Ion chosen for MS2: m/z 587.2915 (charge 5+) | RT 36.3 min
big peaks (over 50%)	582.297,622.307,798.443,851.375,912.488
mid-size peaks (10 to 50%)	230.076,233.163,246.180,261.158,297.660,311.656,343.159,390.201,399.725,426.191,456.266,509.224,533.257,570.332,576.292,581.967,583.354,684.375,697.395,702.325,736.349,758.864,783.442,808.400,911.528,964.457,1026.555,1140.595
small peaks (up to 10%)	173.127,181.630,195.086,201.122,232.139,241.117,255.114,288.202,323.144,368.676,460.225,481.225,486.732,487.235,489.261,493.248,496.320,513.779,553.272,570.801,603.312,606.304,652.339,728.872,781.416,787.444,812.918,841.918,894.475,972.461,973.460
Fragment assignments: 288.202 [y2], 261.158 [b2], 728.872 [b13^2], 841.918 [b15^2], 973.460 [y18-NH3^2], 606.304 [b11-H2O^2], 233.163 [a2]
Best hit: IFHQHGIHSATVQPEFVSGDVNEDIR
ID confidence: 60%
Likely also present: HGQWLNDLTNSHLVK, charge 3, m/z 587.97; its peaks: 195.086 [b2], 246.180 [y2], 323.144 [b3], 496.320 [y4], 509.224 [b4], 583.354 [y5], 622.307 [b5], 697.395 [y6], 736.349 [b6], 798.443 [y7], 851.375 [b7], 911.528 [y8], 964.457 [b8], 1026.555 [y9], 1140.595 [y10]

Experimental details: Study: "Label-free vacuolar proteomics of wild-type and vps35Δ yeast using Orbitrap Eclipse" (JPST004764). The material is from Saccharomyces cerevisiae. The study asks which proteins, especially retromer cargoes, accumulate in the vacuole when the retromer subunit Vps35 is missing. Vacuoles were isolated from wild-type and vps35 deletion budding yeast grown to stationary phase and compared by label-free proteomics. Conditions of this sample: strain: BY4741; material: isolated vacuoles; genotype: vps35 deletion; time: stationary phase. Cleaved with trypsin. Precursors were fragmented using HCD; instrument: Orbitrap Eclipse.